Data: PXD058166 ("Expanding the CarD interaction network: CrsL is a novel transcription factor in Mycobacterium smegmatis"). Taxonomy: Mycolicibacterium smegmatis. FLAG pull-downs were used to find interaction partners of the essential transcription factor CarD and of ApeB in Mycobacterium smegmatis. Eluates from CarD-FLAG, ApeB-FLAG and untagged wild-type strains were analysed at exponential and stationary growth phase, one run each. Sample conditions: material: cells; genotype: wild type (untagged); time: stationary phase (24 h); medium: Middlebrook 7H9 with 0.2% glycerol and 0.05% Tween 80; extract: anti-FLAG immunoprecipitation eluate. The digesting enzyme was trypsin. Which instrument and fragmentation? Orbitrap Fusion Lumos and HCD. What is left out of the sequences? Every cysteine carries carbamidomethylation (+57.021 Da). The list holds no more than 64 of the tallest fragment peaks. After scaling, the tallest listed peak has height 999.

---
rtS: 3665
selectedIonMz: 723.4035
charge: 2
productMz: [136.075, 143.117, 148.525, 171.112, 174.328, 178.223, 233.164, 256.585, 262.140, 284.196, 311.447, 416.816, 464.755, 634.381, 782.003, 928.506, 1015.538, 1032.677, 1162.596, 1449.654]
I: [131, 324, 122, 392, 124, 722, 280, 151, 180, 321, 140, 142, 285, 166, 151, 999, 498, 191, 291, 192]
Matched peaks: y8 (928.51), y8(2+) (464.76), y9 (1015.54), y10 (1162.60), b2 (171.11), b3 (284.20), a2 (143.12)
Match: AVLFSPEDLSLVR
Match confidence: 90%
Theoretical neutral mass: 1444.7926 Da
Matched intensity: 54%
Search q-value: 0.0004
Protein: DNA replication and repair protein RecF (recF, A0QND8)
Order taken from the database: A1-V2, P6-R13